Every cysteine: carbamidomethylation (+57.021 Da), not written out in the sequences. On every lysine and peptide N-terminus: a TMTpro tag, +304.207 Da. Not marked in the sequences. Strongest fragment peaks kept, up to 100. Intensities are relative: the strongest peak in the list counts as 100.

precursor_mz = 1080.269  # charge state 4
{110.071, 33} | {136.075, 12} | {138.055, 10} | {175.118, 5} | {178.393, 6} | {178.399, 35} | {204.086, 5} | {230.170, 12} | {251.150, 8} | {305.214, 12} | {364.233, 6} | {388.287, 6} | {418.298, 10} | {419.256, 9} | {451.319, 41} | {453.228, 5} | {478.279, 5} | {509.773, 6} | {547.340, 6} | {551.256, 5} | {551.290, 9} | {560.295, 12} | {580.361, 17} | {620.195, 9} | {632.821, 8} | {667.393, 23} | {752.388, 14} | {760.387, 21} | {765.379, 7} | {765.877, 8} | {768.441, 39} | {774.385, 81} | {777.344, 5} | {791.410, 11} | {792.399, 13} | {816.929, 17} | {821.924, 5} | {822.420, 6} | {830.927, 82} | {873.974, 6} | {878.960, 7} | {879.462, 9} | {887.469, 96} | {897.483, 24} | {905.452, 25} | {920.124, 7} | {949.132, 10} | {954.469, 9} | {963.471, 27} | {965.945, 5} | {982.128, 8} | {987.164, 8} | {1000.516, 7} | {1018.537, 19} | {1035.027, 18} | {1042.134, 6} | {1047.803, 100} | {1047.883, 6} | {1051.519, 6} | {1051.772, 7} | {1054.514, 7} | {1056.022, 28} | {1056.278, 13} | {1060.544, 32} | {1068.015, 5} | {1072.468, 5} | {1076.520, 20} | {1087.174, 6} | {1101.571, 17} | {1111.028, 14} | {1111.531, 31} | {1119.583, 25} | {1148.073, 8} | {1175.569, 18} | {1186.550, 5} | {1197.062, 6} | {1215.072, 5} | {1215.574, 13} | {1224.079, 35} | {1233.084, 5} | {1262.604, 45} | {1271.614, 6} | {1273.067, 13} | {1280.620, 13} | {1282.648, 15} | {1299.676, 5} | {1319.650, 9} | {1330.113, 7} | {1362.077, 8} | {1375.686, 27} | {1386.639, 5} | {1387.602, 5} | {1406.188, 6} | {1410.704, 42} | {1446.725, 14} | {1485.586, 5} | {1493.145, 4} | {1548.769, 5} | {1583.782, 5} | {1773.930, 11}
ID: IEEDNLTYQHLLPES[Phospho]PEPSASHALSDYETSEK (99%)
Modified residues: phosphorylation on S15
Calculated monoisotopic mass: 4317.0499 Da
Matched intensity: 67%
Bonds covered: 25 of 31
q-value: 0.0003
Peak annotations:
  451.32 y1
  580.36 y2
  667.39 y3
  768.44 y4
  897.48 y5
  1060.54 y6
  1175.57 y7
  1262.60 y8
  1375.69 y9
  1446.73 y10
  1583.78 y11
  792.40 y11++
  963.47 y15++
  1076.52 y17++
  1273.07 y20++
  418.30 b1
  547.34 b2
  791.41 b4
  905.45 b5
  1018.54 b6
  1119.58 b7
  1282.65 b8
  1410.70 b9
  774.39 b10++
  830.93 b11++
  1773.93 b12
  887.47 b12++
  1000.52 b14++
  1197.06 b17++
  954.47 y15-H2O++
  1068.02 y17-NH3++
  1111.03 y18-H3PO4++
  1224.08 y20-H3PO4++
  1101.57 b7-H2O
  765.38 b10-H2O++
  765.88 b10-NH3++
  821.92 b11-H2O++
  822.42 b11-NH3++
  878.96 b12-NH3++
  1035.03 b15-H3PO4++
  1148.07 b17-H3PO4++
  251.15 int(HL)
  364.23 int(HLL)
  551.26 int(PSASHA)
  620.20 int(PES[Phospho]PE)
  110.07 imm H
  136.08 imm Y
  305.21 intact tag
  879.46 b12-NH3++ iso1
  1111.53 y18-H3PO4++ iso1

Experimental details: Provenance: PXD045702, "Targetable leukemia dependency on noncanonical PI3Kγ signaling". Sample source (organism): Homo sapiens. The study examines the dependency of acute leukemia cells on noncanonical PI3Kγ signaling, including PAK1 as a substrate, and the effects of the PI3Kγ inhibitor eganelisib. These runs are two injections of one TMTpro-18plex multiplexed phosphopeptide-enriched sample, so the conditions are mixed within each run. Recorded for this sample: extract: phosphopeptide enrichment (Fe-NTA). Proteolysis was carried out with trypsin. How were the spectra acquired? On Orbitrap Fusion Lumos, using HCD.